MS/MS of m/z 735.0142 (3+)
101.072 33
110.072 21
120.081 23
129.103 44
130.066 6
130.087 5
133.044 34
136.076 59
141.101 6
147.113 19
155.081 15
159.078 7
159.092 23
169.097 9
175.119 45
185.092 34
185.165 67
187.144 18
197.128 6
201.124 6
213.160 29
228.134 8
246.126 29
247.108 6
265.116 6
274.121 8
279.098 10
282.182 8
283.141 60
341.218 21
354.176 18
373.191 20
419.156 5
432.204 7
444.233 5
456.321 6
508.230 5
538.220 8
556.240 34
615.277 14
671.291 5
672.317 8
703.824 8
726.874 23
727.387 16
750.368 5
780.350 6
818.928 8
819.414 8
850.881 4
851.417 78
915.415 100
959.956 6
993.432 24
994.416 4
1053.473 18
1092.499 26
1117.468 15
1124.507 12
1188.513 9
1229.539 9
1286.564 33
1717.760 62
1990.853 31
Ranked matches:
- VLC(+57.02)LGTC(+71.04)VGHVDMTEDQVR [75%]
Peak assignments:
m/z 175.119: y1
m/z 993.432: y8
m/z 1092.499: y9
m/z 615.277: y10++
m/z 1286.564: y11
m/z 780.350: y13++
m/z 1717.760: y15
m/z 1990.853: y17
m/z 213.160: b2
m/z 373.191: b3
m/z 850.881: y15-NH3++
m/z 185.165: a2
m/z 101.072: imm(Q)
m/z 110.072: imm(H)
m/z 133.044: imm(C(cam))

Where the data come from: The sample was prepared from Trypanosoma brucei. The sample: material: cells; time: bloodstream form. The peptides come from proteins digested with trypsin. MS/MS acquired on Q Exactive. The software merged each recognised isotope cluster into one peak at charge 1.